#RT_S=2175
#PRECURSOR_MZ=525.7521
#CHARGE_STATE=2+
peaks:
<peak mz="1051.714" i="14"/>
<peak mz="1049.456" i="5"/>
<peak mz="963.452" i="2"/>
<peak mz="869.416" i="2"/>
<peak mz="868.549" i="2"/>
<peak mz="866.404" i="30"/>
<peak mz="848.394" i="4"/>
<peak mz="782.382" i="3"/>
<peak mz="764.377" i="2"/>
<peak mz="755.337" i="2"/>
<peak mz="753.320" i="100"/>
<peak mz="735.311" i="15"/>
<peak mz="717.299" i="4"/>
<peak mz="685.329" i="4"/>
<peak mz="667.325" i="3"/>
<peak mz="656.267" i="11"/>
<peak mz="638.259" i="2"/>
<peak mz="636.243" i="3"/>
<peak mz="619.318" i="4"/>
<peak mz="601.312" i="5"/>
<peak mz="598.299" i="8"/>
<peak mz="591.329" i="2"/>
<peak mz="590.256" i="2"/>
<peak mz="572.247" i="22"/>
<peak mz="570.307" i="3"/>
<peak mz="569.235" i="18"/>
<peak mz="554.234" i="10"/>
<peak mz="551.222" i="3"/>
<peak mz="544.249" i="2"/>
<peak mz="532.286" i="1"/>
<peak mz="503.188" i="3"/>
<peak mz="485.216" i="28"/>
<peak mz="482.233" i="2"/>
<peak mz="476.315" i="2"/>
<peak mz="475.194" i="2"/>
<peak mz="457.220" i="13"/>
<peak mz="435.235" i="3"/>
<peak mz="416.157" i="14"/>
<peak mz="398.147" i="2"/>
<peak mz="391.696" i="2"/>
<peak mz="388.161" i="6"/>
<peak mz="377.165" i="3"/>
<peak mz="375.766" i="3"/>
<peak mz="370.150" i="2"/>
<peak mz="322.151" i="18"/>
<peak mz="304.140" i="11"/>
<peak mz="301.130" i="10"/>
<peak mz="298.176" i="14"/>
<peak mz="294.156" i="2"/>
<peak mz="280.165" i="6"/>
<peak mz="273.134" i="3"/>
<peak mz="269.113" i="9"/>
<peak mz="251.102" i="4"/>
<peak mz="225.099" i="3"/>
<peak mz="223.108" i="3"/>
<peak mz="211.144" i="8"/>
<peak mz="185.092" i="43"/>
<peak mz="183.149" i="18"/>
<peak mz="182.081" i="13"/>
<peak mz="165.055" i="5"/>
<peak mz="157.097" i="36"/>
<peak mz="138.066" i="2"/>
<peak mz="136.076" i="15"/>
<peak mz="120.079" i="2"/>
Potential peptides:
1) SPLPSHYSY, very strong, 99%
Modifications: none
Elemental formula: C49H67N11O15
Precursor mass error: +7.5 ppm
Share of listed intensity explained: 81%
Cleavages seen: 8 of 8
Species: Homo sapiens
Observed mass: 1049.490 Da
Fragment assignments: 136.08 Imm-Y; 157.10 a2; 182.08 y1; 183.15 PL-CO internal; 185.09 b2; 211.14 PL internal; 225.10 SH internal; 251.10 y2-H2O; 269.11 y2; 273.13 HY-CO internal; 280.17 b3-H2O; 298.18 b3; 301.13 HY internal; 304.14 PSH-H2O internal; 322.15 PSH internal; 370.15 SHY-H2O internal; 377.17 y6++; 388.16 SHY internal; 391.70 b7++; 435.24 LPSH internal; 475.19 SHYS internal; 482.23 y8++; 485.22 PSHY internal; 532.29 PLPSH internal; 551.22 y4-H2O; 569.24 y4; 572.25 PSHYS internal; 591.33 a6; 601.31 b6-H2O; 619.32 b6; 638.26 y5-H2O; 656.27 y5; 735.31 y6-H2O; 753.32 y6; 764.38 b7-H2O; 782.38 b7; 848.39 y7-H2O; 866.40 y7; 869.42 b8; 963.45 y8

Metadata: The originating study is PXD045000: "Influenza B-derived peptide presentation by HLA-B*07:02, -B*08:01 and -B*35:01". In terms of species, the sample is from Homo sapiens. The sample: strain: C1R.B*35:01; material: B-lymphoblastoid cells; genotype: transfected with HLA-B*35:01; treatment: uninfected; extract: HLA class I peptides immunopurified with W6/32 antibody; fraction: pool 3. No protease was added before measurement. For these measurements the instrument was Q Exactive.